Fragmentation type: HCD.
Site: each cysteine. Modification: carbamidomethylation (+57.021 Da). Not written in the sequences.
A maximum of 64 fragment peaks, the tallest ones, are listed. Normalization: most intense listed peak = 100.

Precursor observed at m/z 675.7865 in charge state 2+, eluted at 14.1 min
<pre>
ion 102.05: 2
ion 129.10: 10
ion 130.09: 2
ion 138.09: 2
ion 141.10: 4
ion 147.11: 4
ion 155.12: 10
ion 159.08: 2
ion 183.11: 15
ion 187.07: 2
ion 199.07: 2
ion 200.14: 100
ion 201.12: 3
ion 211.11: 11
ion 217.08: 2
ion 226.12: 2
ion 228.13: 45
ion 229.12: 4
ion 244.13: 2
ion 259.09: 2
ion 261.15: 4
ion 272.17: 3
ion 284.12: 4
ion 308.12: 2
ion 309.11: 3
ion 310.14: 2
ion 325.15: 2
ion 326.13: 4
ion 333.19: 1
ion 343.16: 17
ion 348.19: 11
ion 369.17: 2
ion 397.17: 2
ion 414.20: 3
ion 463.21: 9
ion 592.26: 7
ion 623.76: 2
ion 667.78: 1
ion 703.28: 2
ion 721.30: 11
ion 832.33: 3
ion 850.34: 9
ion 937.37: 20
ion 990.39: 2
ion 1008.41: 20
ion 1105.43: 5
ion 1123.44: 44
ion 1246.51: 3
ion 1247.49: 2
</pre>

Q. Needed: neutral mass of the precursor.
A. Computed: 1349.558 Da. Method: (m/z − 1.00728) × 2.

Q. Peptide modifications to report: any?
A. Modifications to report: none.

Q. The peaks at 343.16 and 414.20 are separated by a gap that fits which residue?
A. That is a gap of 71.04, so it matches alanine (A) (residue mass 71.04).

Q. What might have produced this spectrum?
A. NLDASEEEDSNK (confidence 99%)

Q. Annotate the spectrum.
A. {"a2+": 200.14, "b2+": 228.13, "y10+": 1123.44, "y8+": 937.37, "y9+": 1008.41, "b3+": 343.16, "y3+": 348.19, "b2-NH3+": 211.11, "y6+": 721.30, "y1-H2O+": 129.10, "y4+": 463.21, "y7+": 850.34, "y5+": 592.26, "y10-H2O+": 1105.43, "y1+": 147.11, "y2+": 261.15, "internal-LD": 229.12, "b3-NH3+": 326.13, "b4+": 414.20, "internal-LD-CO": 201.12, "y7-H2O+": 832.33, "b3-H2O+": 325.15, "internal-DA": 187.07, "internal-AS": 159.08, "imm. E": 102.05, "internal-SE": 217.08, "y1-NH3+": 130.09, "b4-NH3+": 397.17, "internal-SE-H2O": 199.07, "internal-EE": 259.09, "y9-H2O+": 990.39, "y2-NH3+": 244.13}

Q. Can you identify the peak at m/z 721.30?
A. m/z 721.30: y6+, the last 6 residues (EEDSNK), charge 1+.

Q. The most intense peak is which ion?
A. The peak at m/z 200.14 is a2+: the first 2 residues (NL), charge 1+, minus CO.

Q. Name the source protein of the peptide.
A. Zinc finger Ran-binding domain-containing protein 2 (ZRANB2, O95218), residues 184 to 195.

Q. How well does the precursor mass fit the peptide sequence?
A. The calculated m/z is 675.7864, so the error is +0.1 ppm.